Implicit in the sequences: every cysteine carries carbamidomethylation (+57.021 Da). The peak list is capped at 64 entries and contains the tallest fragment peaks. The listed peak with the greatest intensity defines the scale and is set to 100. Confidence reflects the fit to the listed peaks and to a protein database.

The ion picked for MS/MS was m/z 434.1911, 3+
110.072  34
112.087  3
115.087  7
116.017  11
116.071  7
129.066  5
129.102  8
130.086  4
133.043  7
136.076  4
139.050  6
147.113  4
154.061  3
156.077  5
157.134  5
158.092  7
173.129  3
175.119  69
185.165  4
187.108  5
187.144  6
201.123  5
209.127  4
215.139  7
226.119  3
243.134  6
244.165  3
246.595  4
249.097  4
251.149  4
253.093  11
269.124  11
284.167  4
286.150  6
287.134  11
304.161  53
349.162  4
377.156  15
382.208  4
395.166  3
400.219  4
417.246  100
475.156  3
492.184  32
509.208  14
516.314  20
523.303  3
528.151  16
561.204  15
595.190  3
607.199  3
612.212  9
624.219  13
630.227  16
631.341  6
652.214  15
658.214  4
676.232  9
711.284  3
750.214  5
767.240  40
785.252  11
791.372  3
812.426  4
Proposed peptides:
1. EQHDCDVIER (99%)
Theoretical neutral mass: 1299.5514 Da | Error: +0.1 ppm | Share of listed intensity explained: 68% | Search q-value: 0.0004 | Order taken from the database: E1-H3
Annotation:
110.072  34 = immonium H
112.087  3 = immonium R-NH3
115.087  7 = ?
116.017  11 = ?
116.071  7 = ?
129.066  5 = ?
129.102  8 = ?
130.086  4 = ?
133.043  7 = immonium C(cam)
136.076  4 = ?
139.050  6 = ?
147.113  4 = ?
154.061  3 = ?
156.077  5 = ?
157.134  5 = ?
158.092  7 = y1-NH3
173.129  3 = ?
175.119  69 = y1
185.165  4 = ?
187.108  5 = ?
187.144  6 = ?
201.123  5 = ?
209.127  4 = y3++
215.139  7 = int(IE-CO)
226.119  3 = ?
243.134  6 = int(IE)
244.165  3 = ?
246.595  4 = b4-H2O++
249.097  4 = ?
251.149  4 = ?
253.093  11 = int(HD)
269.124  11 = ?
284.167  4 = ?
286.150  6 = y2-H2O
287.134  11 = y2-NH3
304.161  53 = y2
349.162  4 = ?
377.156  15 = b3-H2O
382.208  4 = ?
395.166  3 = b3
400.219  4 = y3-NH3
417.246  100 = y3
475.156  3 = ?
492.184  32 = b4-H2O
509.208  14 = ?
516.314  20 = y4
523.303  3 = ?
528.151  16 = int(HDCD)
561.204  15 = ?
595.190  3 = ?
607.199  3 = ?
612.212  9 = ?
624.219  13 = ?
630.227  16 = ?
631.341  6 = y5
652.214  15 = b5-H2O
658.214  4 = ?
676.232  9 = ?
711.284  3 = ?
750.214  5 = ?
767.240  40 = b6-H2O
785.252  11 = b6
791.372  3 = y6
812.426  4 = ?

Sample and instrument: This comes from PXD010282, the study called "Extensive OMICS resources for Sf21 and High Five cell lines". Species listed for the study: Spodoptera frugiperda and Trichoplusia ni. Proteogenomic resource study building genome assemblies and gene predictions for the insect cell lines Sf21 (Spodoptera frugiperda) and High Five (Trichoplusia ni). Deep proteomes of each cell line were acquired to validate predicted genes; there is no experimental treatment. Sample details: strain: Sf21; material: cells; extract: tryptic peptides, high pH reversed-phase prefractionated; method: MaxQuant Andromeda peak list, HCD FTMS. Digestion of the proteins employed trypsin. Fragments with a clear isotope pattern were recalculated as singly charged ions.